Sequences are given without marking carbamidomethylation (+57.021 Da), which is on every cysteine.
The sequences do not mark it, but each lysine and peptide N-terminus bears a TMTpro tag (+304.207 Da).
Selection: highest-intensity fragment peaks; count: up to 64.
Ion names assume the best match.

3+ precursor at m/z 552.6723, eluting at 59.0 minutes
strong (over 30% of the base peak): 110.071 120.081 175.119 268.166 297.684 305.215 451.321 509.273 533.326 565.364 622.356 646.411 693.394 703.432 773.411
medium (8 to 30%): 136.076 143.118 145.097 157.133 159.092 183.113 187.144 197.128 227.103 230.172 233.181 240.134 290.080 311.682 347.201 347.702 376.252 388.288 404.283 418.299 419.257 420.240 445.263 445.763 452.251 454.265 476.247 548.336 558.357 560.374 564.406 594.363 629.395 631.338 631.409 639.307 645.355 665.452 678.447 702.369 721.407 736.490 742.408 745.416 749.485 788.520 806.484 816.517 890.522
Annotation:
  451.321 y1
  565.364 y2
  678.447 y3
  749.485 y4
  452.251 b1
  509.273 b2
  622.356 b3
  693.394 b4
  806.484 b5
  548.336 y2-NH3
  558.357 b3-CH4SO
  629.395 b4-CH4SO
  594.363 a3
  305.215 whole tag
Suggested sequence: M(ox)GLALTALNK 0.99
Formula: C61[13C]14H132N14[15N]4O20S
Theoretical neutral mass: 1654.9937 Da
Mass error: +0.8 ppm
Explained intensity: 36%
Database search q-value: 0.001
Precursor neutral mass: 1654.995 Da
Order taken from the database: none

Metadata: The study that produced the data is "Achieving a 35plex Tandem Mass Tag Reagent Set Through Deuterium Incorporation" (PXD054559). The sample was sourced from Homo sapiens. The study extends TMTpro isobaric tagging to a 35-plex set by adding deuterium-containing reporter variants, normalising non-deuterated and deuterated channels as separate sub-plexes joined by a bridge channel. The approach was applied to compare protein expression between human cell lines and to a cysteine chemoproteomics experiment for compounds binding Pin1 cysteine-113. Sample details: material: cells. Proteins were cut into peptides with trypsin. Fragmentation by HCD.